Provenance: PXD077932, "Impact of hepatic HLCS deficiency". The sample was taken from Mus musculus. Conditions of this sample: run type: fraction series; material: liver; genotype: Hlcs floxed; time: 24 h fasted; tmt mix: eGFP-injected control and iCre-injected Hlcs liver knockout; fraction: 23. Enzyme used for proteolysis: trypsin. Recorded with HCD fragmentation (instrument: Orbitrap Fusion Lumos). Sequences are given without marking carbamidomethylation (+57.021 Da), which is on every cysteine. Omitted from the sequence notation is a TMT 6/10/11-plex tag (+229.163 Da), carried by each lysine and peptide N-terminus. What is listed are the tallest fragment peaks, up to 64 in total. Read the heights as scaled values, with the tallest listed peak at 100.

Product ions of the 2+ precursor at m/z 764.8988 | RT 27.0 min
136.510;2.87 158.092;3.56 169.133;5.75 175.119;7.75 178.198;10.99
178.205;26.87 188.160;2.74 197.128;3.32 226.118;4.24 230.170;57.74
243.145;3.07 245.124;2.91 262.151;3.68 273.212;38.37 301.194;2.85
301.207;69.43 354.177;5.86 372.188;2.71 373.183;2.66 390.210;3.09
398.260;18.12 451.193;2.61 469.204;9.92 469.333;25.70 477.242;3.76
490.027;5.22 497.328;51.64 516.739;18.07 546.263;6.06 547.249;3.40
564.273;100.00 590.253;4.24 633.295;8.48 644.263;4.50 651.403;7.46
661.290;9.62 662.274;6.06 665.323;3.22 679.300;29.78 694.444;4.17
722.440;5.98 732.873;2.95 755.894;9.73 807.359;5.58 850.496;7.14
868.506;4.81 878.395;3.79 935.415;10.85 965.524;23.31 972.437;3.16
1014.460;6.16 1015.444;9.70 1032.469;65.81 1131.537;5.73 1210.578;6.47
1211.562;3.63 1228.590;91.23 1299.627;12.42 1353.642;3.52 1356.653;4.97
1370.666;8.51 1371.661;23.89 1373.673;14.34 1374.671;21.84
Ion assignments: 158.092 y1-NH3+, 169.133 int(PV-CO), 175.119 y1+, 197.128 int(PV), 226.118 int(PGA), 230.170 whole tag, 245.124 y2-NH3+, 262.151 y2+, 273.212 a1+, 301.207 b1+, 354.177 int(PGAQ), 373.183 y3-NH3+, 390.210 y3+, 398.260 b2+, 469.204 int(PGAQN[+0.9840]), 469.333 a3+, 477.242 y4+, 497.328 b3+, 516.739 y10++, 546.263 y5-H2O+, 547.249 y5-NH3+, 564.273 y5+, 651.403 b5+, 661.290 y6-H2O+, 662.274 y6-NH3+, 679.300 y6+, 694.444 a6+, 722.440 b6+, 755.894 prec-H2O++, 807.359 y7+, 850.496 b7+, 878.395 y8+, 935.415 y9+, 965.524 b8+, 1014.460 y10-H2O+, 1015.444 y10-NH3+, 1032.469 y10+, 1131.537 y11+, 1210.578 y12-H2O+, 1211.562 y12-NH3+, 1228.590 y12+
Leading candidate: APVPGAQN[+0.9840]SSQSR (prob. 99%)
Chemical formula: C60[13C]4H106N19[15N]O23
Precursor error: -0.9 ppm
Intensity explained: 81%
Backbone bonds with an ion: 12 of 12
Protein: Stomatin-like protein 2, mitochondrial (Stoml2, Q99JB2)
Residues: 322-334
Protein's organism: Mus musculus
Measured neutral mass: 1527.783 Da